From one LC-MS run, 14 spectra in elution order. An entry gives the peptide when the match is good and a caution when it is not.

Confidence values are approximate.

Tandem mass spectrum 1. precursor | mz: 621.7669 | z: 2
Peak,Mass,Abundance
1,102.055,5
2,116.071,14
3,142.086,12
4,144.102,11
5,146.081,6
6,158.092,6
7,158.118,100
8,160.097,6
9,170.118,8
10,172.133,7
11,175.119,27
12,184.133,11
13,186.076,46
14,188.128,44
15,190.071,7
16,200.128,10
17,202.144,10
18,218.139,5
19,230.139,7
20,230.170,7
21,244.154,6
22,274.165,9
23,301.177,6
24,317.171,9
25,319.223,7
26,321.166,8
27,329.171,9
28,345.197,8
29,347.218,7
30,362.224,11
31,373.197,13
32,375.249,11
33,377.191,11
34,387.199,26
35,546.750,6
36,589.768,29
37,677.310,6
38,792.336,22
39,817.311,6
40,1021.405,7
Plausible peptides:
#1 [TMT6plex]-DW[Dioxidation]NDM[Oxidation]ER [0.40]
#2 another sequence or form [0.60]
Fragment annotation: 175.119 (y1+ +R), 345.197 (b1+ +[TMT6plex]-D), 677.310 (b3+ +W[Dioxidation]N), 792.336 (b4+ +D), 158.092 (y1-NH3+), 387.199 (y3-CH4SO+), 589.768 (prec-CH4SO++), 102.055 (immonium E), 230.170 (intact tag)

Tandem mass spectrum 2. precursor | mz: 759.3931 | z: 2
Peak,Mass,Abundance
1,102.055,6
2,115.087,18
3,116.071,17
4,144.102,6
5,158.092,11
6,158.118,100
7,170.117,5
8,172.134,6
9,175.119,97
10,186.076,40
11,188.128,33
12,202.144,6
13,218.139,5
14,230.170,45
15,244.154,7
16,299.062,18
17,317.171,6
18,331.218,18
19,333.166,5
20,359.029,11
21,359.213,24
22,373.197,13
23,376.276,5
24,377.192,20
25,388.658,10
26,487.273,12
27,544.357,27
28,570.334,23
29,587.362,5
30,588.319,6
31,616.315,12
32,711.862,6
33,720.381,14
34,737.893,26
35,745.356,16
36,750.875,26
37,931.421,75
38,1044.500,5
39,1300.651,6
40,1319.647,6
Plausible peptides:
#1 [TMT6plex]-EQEEADIAARR as its M+1 isotope [0.90]
Fragment annotation: 175.119 (y1+ +R), 331.218 (y2+ +R), 359.213 (b1+ +[TMT6plex]-E), 487.273 (b2+ +Q), 616.315 (b3+ +E), 745.356 (b4+ +E), 931.421 (b6+ +AD), 1044.500 (b7+ +I), 158.092 (y1-NH3+), 588.319 (a3+), 102.055 (immonium E), 230.170 (intact tag)

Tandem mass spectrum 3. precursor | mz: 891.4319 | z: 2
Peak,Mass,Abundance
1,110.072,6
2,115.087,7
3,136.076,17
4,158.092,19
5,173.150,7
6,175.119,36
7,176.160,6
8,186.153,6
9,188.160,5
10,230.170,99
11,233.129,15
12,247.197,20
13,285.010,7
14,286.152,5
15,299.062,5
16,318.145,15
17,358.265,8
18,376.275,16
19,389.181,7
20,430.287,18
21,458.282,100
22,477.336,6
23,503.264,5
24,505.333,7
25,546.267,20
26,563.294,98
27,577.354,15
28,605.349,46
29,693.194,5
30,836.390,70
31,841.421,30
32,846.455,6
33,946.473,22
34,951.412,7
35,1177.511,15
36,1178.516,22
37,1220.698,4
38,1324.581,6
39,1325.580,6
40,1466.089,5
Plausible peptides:
#1 [TMT6plex]-K[Succinyl]FPEDGSEPYGAR [0.90]
Fragment annotation: 175.119 (y1+ +R), 563.294 (y5+), 836.390 (y8+ +GSE), 951.412 (y9+ +D), 1177.511 (y11+ +PE), 1324.581 (y12+ +F), 458.282 (b1+ +[TMT6plex]-K[Succinyl]), 605.349 (b2+ +F), 946.473 (b5+ +PED), 158.092 (y1-NH3+), 286.152 (y3-NH3+), 546.267 (y5-NH3+), 430.287 (a1+), 577.354 (a2+), 318.145 (int. PYG), 389.181 (int. PYGA), 136.076 (immonium Y), 230.170 (intact tag), 1178.516 (y11+ isotope), 1325.580 (y12+ isotope)

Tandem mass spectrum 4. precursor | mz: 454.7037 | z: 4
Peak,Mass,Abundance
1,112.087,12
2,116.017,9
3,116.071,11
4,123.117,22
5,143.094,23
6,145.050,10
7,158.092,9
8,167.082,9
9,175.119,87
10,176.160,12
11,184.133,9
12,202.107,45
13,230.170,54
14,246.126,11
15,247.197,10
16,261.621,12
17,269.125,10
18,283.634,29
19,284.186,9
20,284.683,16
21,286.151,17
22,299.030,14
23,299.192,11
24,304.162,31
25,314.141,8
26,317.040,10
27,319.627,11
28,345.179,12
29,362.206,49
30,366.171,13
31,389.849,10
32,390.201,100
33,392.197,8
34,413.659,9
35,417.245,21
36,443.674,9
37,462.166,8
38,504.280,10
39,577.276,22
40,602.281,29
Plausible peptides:
#1 [TMT6plex]-C[Carbamidomethyl]PDNTLGVDC[Carbamidomethyl]IER + a calcium ion in place of two protons (+37.947 Da) (site open) [0.90]
Fragment annotation: 175.119 (y1+ +R), 304.162 (y2+ +E), 417.245 (y3+ +I), 577.276 (y4+ +C[Carbamidomethyl]), 443.674 (y7++ +GVD[Cation:Ca]), 390.201 (b1+ +[TMT6plex]-C[Carbamidomethyl]), 602.281 (b3+ +PD), 158.092 (y1-NH3+), 286.151 (y2-H2O+), 362.206 (a1+), 112.087 (immonium R-NH3), 230.170 (intact tag)

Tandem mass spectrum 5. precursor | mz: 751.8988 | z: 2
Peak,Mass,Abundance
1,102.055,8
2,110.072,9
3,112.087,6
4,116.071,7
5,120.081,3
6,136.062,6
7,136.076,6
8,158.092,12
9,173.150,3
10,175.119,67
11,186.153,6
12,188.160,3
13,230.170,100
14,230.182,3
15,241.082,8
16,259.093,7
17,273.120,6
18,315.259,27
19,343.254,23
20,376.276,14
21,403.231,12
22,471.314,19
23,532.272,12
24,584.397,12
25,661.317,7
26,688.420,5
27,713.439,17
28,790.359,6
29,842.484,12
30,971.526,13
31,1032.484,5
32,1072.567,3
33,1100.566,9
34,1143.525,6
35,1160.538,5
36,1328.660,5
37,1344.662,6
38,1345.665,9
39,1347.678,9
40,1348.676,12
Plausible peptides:
#1 [TMT6plex]-IQLEEEELDR [0.75]
#2 another sequence or form [0.25]
Fragment annotation: 175.119 (y1+ +R), 403.231 (y3+ +LD), 532.272 (y4+ +E), 661.317 (y5+ +E), 790.359 (y6+ +E), 1032.484 (y8+ +LE), 1160.538 (y9+ +Q), 343.254 (b1+ +[TMT6plex]-I), 471.314 (b2+ +Q), 584.397 (b3+ +L), 713.439 (b4+ +E), 842.484 (b5+ +E), 971.526 (b6+ +E), 1100.566 (b7+ +E), 158.092 (y1-NH3+), 273.120 (y2-NH3+), 1143.525 (y9-NH3+), 315.259 (a1+), 1072.567 (a7+), 241.082 (int. EE-H2O), 259.093 (int. EE), 102.055 (immonium E), 112.087 (immonium R-NH3), 230.170 (intact tag)

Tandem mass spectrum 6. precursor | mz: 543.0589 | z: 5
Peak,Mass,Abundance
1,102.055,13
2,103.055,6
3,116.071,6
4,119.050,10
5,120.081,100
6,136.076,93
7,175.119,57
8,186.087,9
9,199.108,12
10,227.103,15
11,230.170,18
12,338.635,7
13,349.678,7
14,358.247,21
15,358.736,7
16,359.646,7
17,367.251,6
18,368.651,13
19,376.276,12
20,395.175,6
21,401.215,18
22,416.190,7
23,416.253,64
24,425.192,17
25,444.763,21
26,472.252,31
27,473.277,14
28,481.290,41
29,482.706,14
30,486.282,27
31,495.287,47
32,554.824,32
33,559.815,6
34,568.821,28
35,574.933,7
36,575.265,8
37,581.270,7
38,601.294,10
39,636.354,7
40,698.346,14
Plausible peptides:
#1 [TMT6plex]-K[TMT6plex]EDGTFYEFGDDIPEAPER with a potassium ion in place of a proton (+37.956 Da) (unlocalised) [0.90]
Fragment annotation: 175.119 (y1+ +R), 401.215 (y3+ +PE), 472.252 (y4+ +A), 601.294 (y5+ +E), 698.346 (y6+ +P), 349.678 (y6++), 482.706 (y8++ +D[Cation:K]I), 358.736 (b2++ +[TMT6plex]-K[TMT6plex]E), 416.253 (b3++ +D), 444.763 (b4++ +G), 495.287 (b5++ +T), 568.821 (b6++ +F), 486.282 (b5-H2O++), 559.815 (b6-H2O++), 199.108 (int. PE-CO), 227.103 (int. PE), 102.055 (immonium E), 120.081 (immonium F), 136.076 (immonium Y), 230.170 (intact tag)

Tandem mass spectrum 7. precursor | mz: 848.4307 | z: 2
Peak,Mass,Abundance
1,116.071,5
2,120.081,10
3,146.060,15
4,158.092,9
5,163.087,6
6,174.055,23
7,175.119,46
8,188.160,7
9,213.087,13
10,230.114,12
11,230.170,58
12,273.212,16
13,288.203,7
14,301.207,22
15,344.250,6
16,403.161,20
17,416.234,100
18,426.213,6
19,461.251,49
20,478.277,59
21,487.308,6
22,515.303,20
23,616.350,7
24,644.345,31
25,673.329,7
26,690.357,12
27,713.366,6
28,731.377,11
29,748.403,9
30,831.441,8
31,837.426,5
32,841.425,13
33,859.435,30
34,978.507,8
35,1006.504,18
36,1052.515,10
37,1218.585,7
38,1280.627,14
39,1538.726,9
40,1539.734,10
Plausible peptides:
#1 [TMT6plex]-ADVESQFPDW[Trp->Kynurenin]IR [0.90]
Fragment annotation: 175.119 (y1+ +R), 288.203 (y2+ +I), 478.277 (y3+ +W[Trp->Kynurenin]), 690.357 (y5+ +PD), 837.426 (y6+ +F), 1052.515 (y8+ +SQ), 1280.627 (y10+ +VE), 301.207 (b1+ +[TMT6plex]-A), 416.234 (b2+ +D), 515.303 (b3+ +V), 644.345 (b4+ +E), 731.377 (b5+ +S), 859.435 (b6+ +Q), 1006.504 (b7+ +F), 1218.585 (b9+ +PD), 158.092 (y1-NH3+), 461.251 (y3-NH3+), 673.329 (y5-NH3+), 713.366 (b5-H2O+), 841.425 (b6-H2O+), 273.212 (a1+), 487.308 (a3+), 616.350 (a4+), 831.441 (a6+), 978.507 (a7+), 213.087 (int. PD), 403.161 (int. PDW[Trp->Kynurenin]), 120.081 (immonium F), 230.170 (intact tag)

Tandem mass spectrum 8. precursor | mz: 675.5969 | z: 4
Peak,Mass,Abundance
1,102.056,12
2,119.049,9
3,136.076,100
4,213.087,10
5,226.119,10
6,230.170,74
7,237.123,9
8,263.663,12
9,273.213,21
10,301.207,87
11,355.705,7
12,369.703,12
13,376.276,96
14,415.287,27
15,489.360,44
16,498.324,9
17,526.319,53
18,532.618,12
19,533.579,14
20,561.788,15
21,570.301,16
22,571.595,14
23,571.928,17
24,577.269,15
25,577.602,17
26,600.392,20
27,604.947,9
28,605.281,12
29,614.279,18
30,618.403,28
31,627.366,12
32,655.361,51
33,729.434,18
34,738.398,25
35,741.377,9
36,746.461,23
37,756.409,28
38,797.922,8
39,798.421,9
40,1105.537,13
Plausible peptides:
#1 [TMT6plex]-APQETYADIGGLDNQIQEIK[TMT6plex] with a calcium ion in place of two protons (+37.947 Da); the site is not settled [0.90]
Fragment annotation: 376.276 (y1+ +K[TMT6plex]), 489.360 (y2+ +I), 618.403 (y3+ +E), 746.461 (y4+ +Q), 741.377 (y11++), 797.922 (y12++ +I), 301.207 (b1+ +[TMT6plex]-A), 526.319 (b3+ +PQ), 655.361 (b4+ +E), 756.409 (b5+ +T), 1105.537 (b8+ +YAD), 600.392 (y3-H2O+), 729.434 (y4-NH3+), 738.398 (b5-H2O+), 273.213 (a1+), 498.324 (a3+), 627.366 (a4+), 226.119 (int. PQ), 102.056 (immonium E), 136.076 (immonium Y), 230.170 (intact tag), 798.421 (y12++ isotope)

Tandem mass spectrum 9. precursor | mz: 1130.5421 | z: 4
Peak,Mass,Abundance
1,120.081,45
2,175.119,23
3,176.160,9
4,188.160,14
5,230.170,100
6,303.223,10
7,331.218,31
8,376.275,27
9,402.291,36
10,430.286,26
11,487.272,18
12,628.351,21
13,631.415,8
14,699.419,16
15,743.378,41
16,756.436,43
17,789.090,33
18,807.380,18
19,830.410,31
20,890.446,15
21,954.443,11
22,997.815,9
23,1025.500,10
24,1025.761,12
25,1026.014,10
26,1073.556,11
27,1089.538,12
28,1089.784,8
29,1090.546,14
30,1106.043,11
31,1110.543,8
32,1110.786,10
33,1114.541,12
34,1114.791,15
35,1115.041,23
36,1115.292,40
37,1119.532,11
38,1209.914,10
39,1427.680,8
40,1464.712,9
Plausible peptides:
#1 [TMT6plex]-TVM[Oxidation]DDFAQ[Deamidated]FLDTC[Carbamidomethyl]C[Carbamidomethyl]K[TMT6plex]AADK[TMT6plex]DTC[Carbamidomethyl]FSTEGPNLVTR as its M+1 isotope [0.50]
#2 [TMT6plex]-TVM[Oxidation]DDFAQFLDTC[Carbamidomethyl]C[Carbamidomethyl]K[TMT6plex]AADK[TMT6plex]DTC[Carbamidomethyl]FSTEGPNLVTR as its M+2 isotope [0.40]
Fragment annotation, taking the likeliest candidate: 175.119 (y1+ +R), 699.419 (y6+), 756.436 (y7+ +G), 1073.556 (y10+ +STE), 1106.043 (y18++), 331.218 (b1+ +[TMT6plex]-T), 430.286 (b2+ +V), 807.380 (b5+ +M[Oxidation]DD), 954.443 (b6+ +F), 1026.014 (y16-H2O++), 628.351 (b4-CH4SO+), 743.378 (b5-CH4SO+), 890.446 (b6-CH4SO+), 303.223 (a1+), 402.291 (a2+), 120.081 (immonium F), 230.170 (intact tag)

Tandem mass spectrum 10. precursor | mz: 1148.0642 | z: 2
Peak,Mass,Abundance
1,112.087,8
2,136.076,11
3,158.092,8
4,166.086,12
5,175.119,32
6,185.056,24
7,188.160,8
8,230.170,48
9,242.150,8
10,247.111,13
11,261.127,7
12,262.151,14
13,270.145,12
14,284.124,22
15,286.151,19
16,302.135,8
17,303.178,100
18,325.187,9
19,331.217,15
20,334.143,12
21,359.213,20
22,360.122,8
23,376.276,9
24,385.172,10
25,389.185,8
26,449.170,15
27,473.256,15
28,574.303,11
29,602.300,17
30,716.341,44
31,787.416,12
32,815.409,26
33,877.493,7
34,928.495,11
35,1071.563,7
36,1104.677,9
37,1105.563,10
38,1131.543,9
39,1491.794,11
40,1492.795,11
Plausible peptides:
#1 [TMT6plex]-ENENVINEYSSILE[Methyl]DQR [0.40]
#2 [TMT6plex]-ENENVINE[Methyl]YSSILEDQR [0.40]
#3 [TMT6plex]-ENENVINEYSSILED[Methyl]QR [0.10]
#4 another sequence or form [0.10]
Fragment annotation, taking the likeliest candidate: 175.119 (y1+ +R), 303.178 (y2+ +Q), 359.213 (b1+ +[TMT6plex]-E), 473.256 (b2+ +N), 602.300 (b3+ +E), 716.341 (b4+ +N), 815.409 (b5+ +V), 928.495 (b6+ +I), 158.092 (y1-NH3+), 286.151 (y2-NH3+), 331.217 (a1+), 574.303 (a3+), 787.416 (a5+), 112.087 (immonium R-NH3), 136.076 (immonium Y), 230.170 (intact tag)

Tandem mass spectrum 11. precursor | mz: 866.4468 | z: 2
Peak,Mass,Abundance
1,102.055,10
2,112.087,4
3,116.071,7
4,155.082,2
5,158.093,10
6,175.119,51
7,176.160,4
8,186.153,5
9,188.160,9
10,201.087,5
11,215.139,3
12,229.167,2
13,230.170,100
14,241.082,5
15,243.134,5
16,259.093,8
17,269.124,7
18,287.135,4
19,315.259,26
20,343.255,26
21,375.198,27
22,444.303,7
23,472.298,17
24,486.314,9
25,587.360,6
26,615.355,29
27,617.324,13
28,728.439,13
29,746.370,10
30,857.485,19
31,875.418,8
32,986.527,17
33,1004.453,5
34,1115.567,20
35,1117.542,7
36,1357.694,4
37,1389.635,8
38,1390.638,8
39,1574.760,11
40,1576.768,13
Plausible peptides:
#1 [TMT6plex]-IEE[Methyl]LEEEIEAER [0.35]
#2 [TMT6plex]-IEE[Methyl]LEEELEAER [0.35]
#3 [TMT6plex]-IE[Methyl]ELEEEIEAER [0.15]
Fragment annotation, taking the likeliest candidate: 175.119 (y1+ +R), 375.198 (y3+ +AE), 617.324 (y5+ +IE), 746.370 (y6+ +E), 875.418 (y7+ +E), 1004.453 (y8+ +E), 1117.542 (y9+ +L), 1389.635 (y11+ +EE[Methyl]), 343.255 (b1+ +[TMT6plex]-I), 472.298 (b2+ +E), 615.355 (b3+ +E[Methyl]), 728.439 (b4+ +L), 857.485 (b5+ +E), 986.527 (b6+ +E), 1115.567 (b7+ +E), 1357.694 (b9+ +IE), 158.093 (y1-NH3+), 287.135 (y2-NH3+), 315.259 (a1+), 444.303 (a2+), 587.360 (a3+), 201.087 (int. EA), 215.139 (int. LE-CO), 241.082 (int. EE-H2O), 243.134 (int. LE), 259.093 (int. EE), 102.055 (immonium E), 112.087 (immonium R-NH3), 230.170 (intact tag), 1390.638 (y11+ isotope)

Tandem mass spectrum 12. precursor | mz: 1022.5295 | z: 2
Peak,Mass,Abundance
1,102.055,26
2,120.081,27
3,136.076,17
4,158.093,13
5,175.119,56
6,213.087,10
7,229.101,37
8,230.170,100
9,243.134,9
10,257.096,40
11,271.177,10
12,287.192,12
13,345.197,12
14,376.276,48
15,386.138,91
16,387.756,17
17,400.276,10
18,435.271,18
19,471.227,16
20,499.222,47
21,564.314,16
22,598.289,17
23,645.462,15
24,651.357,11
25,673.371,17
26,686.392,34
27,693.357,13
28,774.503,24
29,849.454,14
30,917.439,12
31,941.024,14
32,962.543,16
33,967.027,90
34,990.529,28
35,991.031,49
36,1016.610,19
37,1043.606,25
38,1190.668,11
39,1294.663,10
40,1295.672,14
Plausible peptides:
#1 [TMT6plex]-IK[Succinyl]DYLLM[Oxidation]EEEFIR [0.85]
#2 another sequence or form [0.15]
Fragment annotation: 175.119 (y1+ +R), 435.271 (y3+ +FI), 564.314 (y4+ +E), 693.357 (y5+ +E), 686.392 (b3+ +[TMT6plex]-IK[Succinyl]D), 849.454 (b4+ +Y), 962.543 (b5+ +L), 158.093 (y1-NH3+), 271.177 (y2-NH3+), 1294.663 (y10-CH4SO+), 990.529 (prec-CH4SO++), 102.055 (immonium E), 120.081 (immonium F), 136.076 (immonium Y), 230.170 (intact tag), 991.031 (prec-CH4SO++ isotope), 1295.672 (y10-CH4SO+ isotope)

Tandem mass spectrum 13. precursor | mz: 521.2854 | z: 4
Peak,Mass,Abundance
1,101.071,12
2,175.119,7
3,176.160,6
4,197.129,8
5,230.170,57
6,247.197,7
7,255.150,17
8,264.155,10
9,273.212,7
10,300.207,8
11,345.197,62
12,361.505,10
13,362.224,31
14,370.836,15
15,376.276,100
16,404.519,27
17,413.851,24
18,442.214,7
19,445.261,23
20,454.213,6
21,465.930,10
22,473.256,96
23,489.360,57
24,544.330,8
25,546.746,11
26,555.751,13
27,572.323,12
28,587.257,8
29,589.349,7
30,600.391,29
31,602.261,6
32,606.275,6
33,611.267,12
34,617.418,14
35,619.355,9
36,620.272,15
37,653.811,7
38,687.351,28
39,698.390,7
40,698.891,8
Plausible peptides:
#1 [TMT6plex]-DQVDSAVQELLQLK[TMT6plex] with a calcium ion in place of two protons (+37.947 Da) (unlocalised) [0.90]
Fragment annotation: 376.276 (y1+ +K[TMT6plex]), 489.360 (y2+ +L), 617.418 (y3+ +Q), 619.355 (y8++), 698.390 (y10++ +SA), 345.197 (b1+ +[TMT6plex]-D), 473.256 (b2+ +Q), 572.323 (b3+ +V), 687.351 (b4+ +D), 600.391 (y3-NH3+), 445.261 (a2+), 544.330 (a3+), 101.071 (immonium Q), 230.170 (intact tag), 698.891 (y10++ isotope)

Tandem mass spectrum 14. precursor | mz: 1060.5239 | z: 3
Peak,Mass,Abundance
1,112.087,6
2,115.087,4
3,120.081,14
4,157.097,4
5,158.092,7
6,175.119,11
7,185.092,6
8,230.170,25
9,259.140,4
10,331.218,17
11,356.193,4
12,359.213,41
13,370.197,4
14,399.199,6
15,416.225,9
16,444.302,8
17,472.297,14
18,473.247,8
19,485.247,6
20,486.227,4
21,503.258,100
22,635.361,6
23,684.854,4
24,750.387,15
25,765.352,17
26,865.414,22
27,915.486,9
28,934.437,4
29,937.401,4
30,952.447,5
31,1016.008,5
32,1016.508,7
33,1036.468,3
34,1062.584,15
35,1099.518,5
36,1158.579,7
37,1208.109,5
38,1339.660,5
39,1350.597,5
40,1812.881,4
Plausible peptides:
#1 [TMT6plex]-EIYDDSFIRPVTFW[Dioxidation]IVGDFDSPSGR [0.90]
Fragment annotation: 175.119 (y1+ +R), 416.225 (y4+ +PSG), 503.258 (y5+ +S), 765.352 (y7+ +FD), 937.401 (y9+ +GD), 1036.468 (y10+ +V), 359.213 (b1+ +[TMT6plex]-E), 472.297 (b2+ +I), 635.361 (b3+ +Y), 750.387 (b4+ +D), 865.414 (b5+ +D), 952.447 (b6+ +S), 1099.518 (b7+ +F), 684.854 (b9++ +IR), 1016.008 (b14++), 1208.109 (b18++), 158.092 (y1-NH3+), 399.199 (y4-NH3+), 485.247 (y5-H2O+), 486.227 (y5-NH3+), 1350.597 (y12-NH3+), 934.437 (b6-H2O+), 331.218 (a1+), 444.302 (a2+), 157.097 (int. VG), 185.092 (int. SP), 112.087 (immonium R-NH3), 120.081 (immonium F), 230.170 (intact tag), 1016.508 (b14++ isotope)

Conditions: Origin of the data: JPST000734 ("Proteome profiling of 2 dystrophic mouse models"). Sample species: Mus musculus. Recorded for this sample: strain: C57BL/6 background; material: tibialis anterior muscle; health: mixed: healthy and Duchenne muscular dystrophy models; time: 80 weeks of age; multiplexed genotypes: wild type, mdx, mdx52 (3 mice each); fraction: IEF fraction 14. For digestion, trypsin was used. The mass spectrometer used was Q Exactive, with HCD as the fragmentation method.